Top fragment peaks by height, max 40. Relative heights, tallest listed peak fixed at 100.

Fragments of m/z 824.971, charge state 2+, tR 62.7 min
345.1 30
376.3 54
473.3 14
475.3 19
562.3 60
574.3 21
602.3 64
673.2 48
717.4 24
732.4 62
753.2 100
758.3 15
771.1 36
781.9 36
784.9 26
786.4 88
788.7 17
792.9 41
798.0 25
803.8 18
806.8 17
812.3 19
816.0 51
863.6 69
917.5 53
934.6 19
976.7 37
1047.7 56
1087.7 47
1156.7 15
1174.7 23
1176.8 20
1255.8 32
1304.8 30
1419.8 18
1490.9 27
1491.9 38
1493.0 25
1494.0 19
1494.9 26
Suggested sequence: (+229.16)-DQEALMK(+42.01)SVK(+229.16)
Match confidence: very high
Elemental formula: C66[13C]8H127N15[15N]2O22S
Calculated mass: 1647.9271 Da
Cleavages seen: 9 of 9
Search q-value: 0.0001
From protein: Myb-binding protein 1A (MYBBP1A, Q9BQG0)
Taxon: Homo sapiens
Neutral mass: 1647.927 Da
Residues the ladder does not order: none
Explained peaks: 376.3 [y1], 475.3 [y2], 562.3 [y3], 732.4 [y4], 863.6 [y5], 976.7 [y6], 1047.7 [y7], 1176.8 [y8], 1304.8 [y9], 345.1 [b1], 473.3 [b2], 602.3 [b3], 673.2 [b4], 786.4 [b5], 917.5 [b6], 1087.7 [b7], 1174.7 [b8], 1156.7 [b8-H2O], 574.3 [a3], 816.0 [parent-H2O++]

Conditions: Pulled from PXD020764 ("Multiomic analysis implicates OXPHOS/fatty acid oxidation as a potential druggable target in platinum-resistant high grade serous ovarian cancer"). The sample was obtained from Homo sapiens. Cell lysates digested, acetyl-lysine peptides enriched with an antibody, TMT-10plex labelled with a pooled bridge channel, analysed by LC-MS/MS on an Orbitrap Fusion. Sample details: material: cells; health: high grade serous ovarian cancer; extract: acetyl-lysine peptide enrichment (acetylome); multiplexed conditions: cell line pairs (platinum-sensitive and resistant), carboplatin 8 h, 24 h or vehicle, plus bridge channel. Digest: trypsin. The fragmentation method was CID, and the measurements were made on Orbitrap Fusion. MS2 resolution: low (0.5 m/z tolerance).